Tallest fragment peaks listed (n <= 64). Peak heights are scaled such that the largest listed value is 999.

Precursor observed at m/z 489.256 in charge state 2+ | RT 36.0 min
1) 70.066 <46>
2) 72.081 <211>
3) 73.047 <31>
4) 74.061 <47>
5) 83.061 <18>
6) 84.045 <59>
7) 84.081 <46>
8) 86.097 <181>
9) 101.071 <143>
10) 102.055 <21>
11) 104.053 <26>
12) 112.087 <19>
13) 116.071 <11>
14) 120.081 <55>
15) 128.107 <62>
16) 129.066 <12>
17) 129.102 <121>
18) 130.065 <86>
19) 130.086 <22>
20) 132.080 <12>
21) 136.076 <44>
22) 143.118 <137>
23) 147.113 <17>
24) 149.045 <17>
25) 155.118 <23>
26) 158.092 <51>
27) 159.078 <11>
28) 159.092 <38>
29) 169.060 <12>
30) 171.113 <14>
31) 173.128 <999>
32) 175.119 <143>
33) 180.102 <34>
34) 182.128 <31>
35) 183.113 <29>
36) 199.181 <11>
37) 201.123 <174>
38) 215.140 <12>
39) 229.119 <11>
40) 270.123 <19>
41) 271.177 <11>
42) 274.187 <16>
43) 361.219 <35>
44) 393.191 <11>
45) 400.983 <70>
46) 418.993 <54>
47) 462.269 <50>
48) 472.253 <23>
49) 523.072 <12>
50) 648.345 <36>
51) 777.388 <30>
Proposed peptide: TVEWTSVR
Match probability: 99%
Modifications: none; Elemental formula: C43H68N12O14; Calculated mass: 976.4978 Da; Explained intensity: 58%; Bond coverage: 6 of 7; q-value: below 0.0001; From protein: 1,4-dihydroxy-2-naphthoyl-CoA synthase (menB, A0A0B6AH84); Taxon: Priestia megaterium; Neutral mass: 976.497 Da; Residues the ladder does not order: T1-V2
Annotation:
1) 70.066 <46> unassigned
2) 72.081 <211> imm(V)
3) 73.047 <31> unassigned
4) 74.061 <47> a1
5) 83.061 <18> unassigned
6) 84.045 <59> imm(E-H2O)
7) 84.081 <46> unassigned
8) 86.097 <181> unassigned
9) 101.071 <143> unassigned
10) 102.055 <21> imm(E)
11) 104.053 <26> unassigned
12) 112.087 <19> imm(R-NH3)
13) 116.071 <11> unassigned
14) 120.081 <55> unassigned
15) 128.107 <62> unassigned
16) 129.066 <12> unassigned
17) 129.102 <121> unassigned
18) 130.065 <86> unassigned
19) 130.086 <22> unassigned
20) 132.080 <12> unassigned
21) 136.076 <44> unassigned
22) 143.118 <137> unassigned
23) 147.113 <17> unassigned
24) 149.045 <17> unassigned
25) 155.118 <23> unassigned
26) 158.092 <51> y1-NH3
27) 159.078 <11> unassigned
28) 159.092 <38> imm(W)
29) 169.060 <12> unassigned
30) 171.113 <14> unassigned
31) 173.128 <999> a2
32) 175.119 <143> y1
33) 180.102 <34> unassigned
34) 182.128 <31> unassigned
35) 183.113 <29> b2-H2O
36) 199.181 <11> unassigned
37) 201.123 <174> b2
38) 215.140 <12> unassigned
39) 229.119 <11> internal VE
40) 270.123 <19> unassigned
41) 271.177 <11> unassigned
42) 274.187 <16> y2
43) 361.219 <35> y3
44) 393.191 <11> unassigned
45) 400.983 <70> unassigned
46) 418.993 <54> unassigned
47) 462.269 <50> y4
48) 472.253 <23> unassigned
49) 523.072 <12> unassigned
50) 648.345 <36> y5
51) 777.388 <30> y6

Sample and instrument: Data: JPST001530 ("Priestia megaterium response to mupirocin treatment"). The sample material stems from Priestia megaterium NBRC 15308 = ATCC 14581. The sample: strain: NBRC 15308 (ATCC 14581). Protease used: trypsin. Instrument of acquisition: Q Exactive.